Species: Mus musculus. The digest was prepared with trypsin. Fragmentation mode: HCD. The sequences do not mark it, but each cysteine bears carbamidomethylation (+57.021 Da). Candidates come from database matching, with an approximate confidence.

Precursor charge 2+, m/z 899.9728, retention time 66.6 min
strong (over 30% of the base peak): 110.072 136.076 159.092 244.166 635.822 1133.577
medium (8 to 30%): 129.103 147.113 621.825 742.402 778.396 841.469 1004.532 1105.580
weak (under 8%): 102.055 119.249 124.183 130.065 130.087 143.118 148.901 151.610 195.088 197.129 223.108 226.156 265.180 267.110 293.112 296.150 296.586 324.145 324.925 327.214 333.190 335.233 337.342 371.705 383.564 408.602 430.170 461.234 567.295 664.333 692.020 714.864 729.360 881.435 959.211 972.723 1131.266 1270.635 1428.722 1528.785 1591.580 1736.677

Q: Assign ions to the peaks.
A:
* 110.072 = imm(H)
* 635.822 = b11^2+
* 1133.577 = b10
* 244.166 = y2
* 136.076 = imm(Y)
* 159.092 = imm(W)
* 129.103 = y1-H2O
* 147.113 = y1
* 841.469 = b8
* 1105.580 = a10
* 778.396 = b13^2+
* 1004.532 = b9
* 742.402 = b7
* 226.156 = y2-H2O
* 130.087 = y1-NH3
* 324.145 = int HW
* 1270.635 = b11
* 267.110 = int EH
* 197.129 = int VP
* 430.170 = int YEH
* 567.295 = b10^2+
* 143.118 = a2
* 296.150 = int HW-CO
* 293.112 = int YE
* 102.055 = imm(E)
* 327.214 = b3
* 371.705 = b7^2+

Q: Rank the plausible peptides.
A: AVRALCAVYEHWVPK - firm, 99%